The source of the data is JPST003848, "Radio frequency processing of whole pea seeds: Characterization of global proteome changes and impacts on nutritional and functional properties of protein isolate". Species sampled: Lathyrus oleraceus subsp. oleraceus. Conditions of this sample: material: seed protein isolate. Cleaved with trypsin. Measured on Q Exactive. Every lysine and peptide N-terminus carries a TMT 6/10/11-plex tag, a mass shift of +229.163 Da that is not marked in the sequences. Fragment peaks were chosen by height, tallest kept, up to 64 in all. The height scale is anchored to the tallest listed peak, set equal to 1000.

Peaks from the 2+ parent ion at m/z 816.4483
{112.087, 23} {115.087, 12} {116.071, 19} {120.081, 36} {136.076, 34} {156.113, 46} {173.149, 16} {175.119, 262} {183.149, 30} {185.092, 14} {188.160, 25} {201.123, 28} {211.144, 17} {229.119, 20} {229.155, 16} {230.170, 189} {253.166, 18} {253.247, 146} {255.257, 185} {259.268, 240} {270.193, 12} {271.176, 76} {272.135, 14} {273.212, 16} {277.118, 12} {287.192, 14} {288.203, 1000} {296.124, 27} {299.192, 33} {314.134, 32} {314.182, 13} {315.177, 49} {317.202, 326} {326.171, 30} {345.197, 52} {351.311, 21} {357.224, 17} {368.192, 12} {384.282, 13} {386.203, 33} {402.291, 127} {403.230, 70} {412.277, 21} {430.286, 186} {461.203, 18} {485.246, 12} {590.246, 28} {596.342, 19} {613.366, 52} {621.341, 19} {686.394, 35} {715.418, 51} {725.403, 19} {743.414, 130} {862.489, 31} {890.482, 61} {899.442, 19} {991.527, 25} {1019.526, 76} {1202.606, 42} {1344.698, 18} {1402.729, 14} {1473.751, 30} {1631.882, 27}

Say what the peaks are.
175.119: y1 +R; 288.203: y2 +L; 403.230: y3 +N(+0.98); 613.366: y5 +PI; 1202.606: y10; 317.202: b1 +S; 430.286: b2 +L; 743.414: b5 +PSE; 890.482: b6 +F; 1019.526: b7 +E; 1344.698: b10 +PIN(+0.98); 270.193: y2-H2O; 271.176: y2-NH3; 386.203: y3-NH3; 596.342: y5-NH3; 412.277: b2-H2O; 725.403: b5-H2O; 402.291: a2; 715.418: a5; 862.489: a6; 991.527: a7; 1631.882: parent; 183.149: int LP-CO; 185.092: int PS; 201.123: int IN(+0.98)-CO; 211.144: int LP; 229.119: int IN(+0.98); 277.118: int EF; 296.124: int PSE-H2O; 314.134: int PSE; 326.171: int PIN(+0.98); 461.203: int PSEF; 590.246: int PSEFE; 112.087: immonium R-NH3; 120.081: immonium F; 230.170: cleaved tag

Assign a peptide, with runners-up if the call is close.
{"SLPSEFEPIN(+0.98)LR": "firm"}